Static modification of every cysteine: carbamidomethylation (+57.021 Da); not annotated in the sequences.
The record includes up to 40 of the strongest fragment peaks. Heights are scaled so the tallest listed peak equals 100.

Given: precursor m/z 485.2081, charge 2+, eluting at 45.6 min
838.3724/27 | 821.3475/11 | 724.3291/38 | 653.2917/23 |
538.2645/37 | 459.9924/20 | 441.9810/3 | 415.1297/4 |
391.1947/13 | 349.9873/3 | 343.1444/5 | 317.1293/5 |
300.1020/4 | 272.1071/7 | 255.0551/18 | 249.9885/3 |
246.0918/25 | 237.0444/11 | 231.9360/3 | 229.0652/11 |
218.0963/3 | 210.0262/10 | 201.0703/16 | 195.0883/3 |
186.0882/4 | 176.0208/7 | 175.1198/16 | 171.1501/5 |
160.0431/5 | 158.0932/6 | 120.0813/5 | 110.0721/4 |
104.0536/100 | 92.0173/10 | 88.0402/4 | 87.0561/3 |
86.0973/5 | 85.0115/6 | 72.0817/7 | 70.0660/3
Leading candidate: MNADFSER (secure)
Modifications: none
Molecular formula: C39H60N12O15S
Theoretical neutral mass: 968.4022 Da
Explained intensity: 69%
Backbone bonds with an ion: 6 of 7
Precursor neutral mass: 968.402 Da
Order taken from the database: S6-E7
Identified fragments:
  87.0561 N immonium
  88.0402 D immonium
  104.0536 M immonium
  120.0813 F immonium
  158.0932 y1-NH3+
  175.1198 y1+
  186.0882 internal NA
  218.0963 a2+
  229.0652 b2-NH3+
  246.0918 b2+
  300.1020 b3-NH3+
  317.1293 b3+
  391.1947 y3+
  415.1297 b4-NH3+
  538.2645 y4+
  653.2917 y5+
  724.3291 y6+
  821.3475 y7-NH3+
  838.3724 y7+

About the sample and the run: Enzyme used for proteolysis: trypsin. Measured on Q Exactive.